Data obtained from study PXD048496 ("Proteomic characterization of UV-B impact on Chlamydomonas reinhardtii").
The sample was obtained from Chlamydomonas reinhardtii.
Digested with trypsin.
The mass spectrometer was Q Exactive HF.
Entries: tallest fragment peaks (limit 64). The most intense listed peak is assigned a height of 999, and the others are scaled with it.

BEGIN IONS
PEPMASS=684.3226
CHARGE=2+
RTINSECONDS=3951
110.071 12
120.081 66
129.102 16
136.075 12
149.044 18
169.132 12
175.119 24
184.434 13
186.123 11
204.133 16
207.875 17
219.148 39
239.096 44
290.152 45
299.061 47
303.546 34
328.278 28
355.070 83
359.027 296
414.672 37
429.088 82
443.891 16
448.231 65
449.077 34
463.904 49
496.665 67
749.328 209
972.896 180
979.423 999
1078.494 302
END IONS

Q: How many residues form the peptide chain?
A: Number of residues: 11.

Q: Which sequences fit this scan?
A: AAFVTEWDSWR (0.99)

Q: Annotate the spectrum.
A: 979.423 = y7, 1078.494 = y8, 749.328 = y5, 120.081 = imm F, 448.231 = y3, 290.152 = b3, 175.119 = y1

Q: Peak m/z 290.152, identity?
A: The peak at m/z 290.152 is assigned to b3, which represents the first 3 residues (AAF), charge 1+.

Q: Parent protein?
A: FAD-binding FR-type domain-containing protein (CHLRE_09g401515v5, A0A2K3DF08), residues 278 to 288.

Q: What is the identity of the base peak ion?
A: What appears at m/z 979.423 is y7, namely the last 7 residues (TEWDSWR), charge 1+.